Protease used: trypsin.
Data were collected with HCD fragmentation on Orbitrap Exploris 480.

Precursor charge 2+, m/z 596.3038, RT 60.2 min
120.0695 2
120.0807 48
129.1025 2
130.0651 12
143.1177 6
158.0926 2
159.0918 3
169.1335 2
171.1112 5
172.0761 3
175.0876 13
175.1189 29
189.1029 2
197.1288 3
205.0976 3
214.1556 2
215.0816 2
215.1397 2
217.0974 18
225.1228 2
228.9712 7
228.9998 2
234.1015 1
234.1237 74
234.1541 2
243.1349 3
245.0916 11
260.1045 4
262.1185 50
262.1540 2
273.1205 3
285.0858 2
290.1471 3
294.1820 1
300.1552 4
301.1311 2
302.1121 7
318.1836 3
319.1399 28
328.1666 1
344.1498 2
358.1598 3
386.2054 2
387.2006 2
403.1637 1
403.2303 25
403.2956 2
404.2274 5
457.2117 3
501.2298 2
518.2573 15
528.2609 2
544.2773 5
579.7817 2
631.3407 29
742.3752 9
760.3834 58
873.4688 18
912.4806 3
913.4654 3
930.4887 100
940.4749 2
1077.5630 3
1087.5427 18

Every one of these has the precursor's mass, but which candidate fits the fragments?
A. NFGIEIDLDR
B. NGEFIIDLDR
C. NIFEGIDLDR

The peptide is NFGIEIDLDR (A). Matched b and y fragment ions: 11 for A, 6 for B and 6 for C.

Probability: 99%
Annotated peaks:
175.1189: y1
290.1471: y2
403.2303: y3
518.2573: y4
631.3407: y5
760.3834: y6
873.4688: y7
930.4887: y8
1077.5630: y9
262.1185: b2
319.1399: b3
158.0926: y1-17
273.1205: y2-17
386.2054: y3-17
501.2298: y4-17
742.3752: y6-18
912.4806: y8-18
913.4654: y8-17
245.0916: b2-17
301.1311: b3-18
302.1121: b3-17
234.1237: a2
143.1177: internal GI-28
171.1112: internal GI
205.0976: internal FG
215.1397: internal IE-28
225.1228: internal IE-18
243.1349: internal IE
300.1552: internal GIE
318.1836: internal FGI
358.1598: internal EID
120.0807: imm. F